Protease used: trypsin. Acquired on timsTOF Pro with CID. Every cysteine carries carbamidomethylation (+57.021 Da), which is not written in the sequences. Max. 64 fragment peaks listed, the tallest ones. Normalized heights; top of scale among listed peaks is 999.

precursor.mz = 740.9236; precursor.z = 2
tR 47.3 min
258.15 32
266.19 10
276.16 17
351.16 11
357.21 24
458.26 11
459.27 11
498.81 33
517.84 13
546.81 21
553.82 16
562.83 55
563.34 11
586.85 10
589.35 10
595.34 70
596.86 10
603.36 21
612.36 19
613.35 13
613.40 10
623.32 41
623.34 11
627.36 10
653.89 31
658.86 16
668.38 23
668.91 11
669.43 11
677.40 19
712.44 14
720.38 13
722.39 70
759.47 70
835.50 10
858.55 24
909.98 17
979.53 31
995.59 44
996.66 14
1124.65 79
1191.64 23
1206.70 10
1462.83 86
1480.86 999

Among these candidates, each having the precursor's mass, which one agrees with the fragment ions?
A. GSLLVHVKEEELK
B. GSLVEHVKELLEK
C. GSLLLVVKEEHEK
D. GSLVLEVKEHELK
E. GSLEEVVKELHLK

B; GSLVEHVKELLEK.

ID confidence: 0.99
What each peak is:
276.16  y2
759.47  y6
858.55  y7
995.59  y8
1124.65  y9
562.83  y9 2+
612.36  y10 2+
668.91  y11 2+
258.15  b3
357.21  b4
623.32  b6
722.39  b7
979.53  b9
546.81  b10 2+
603.36  b11 2+
553.82  y9-H2O 2+
1206.70  y10-NH3
658.86  b12-H2O 2+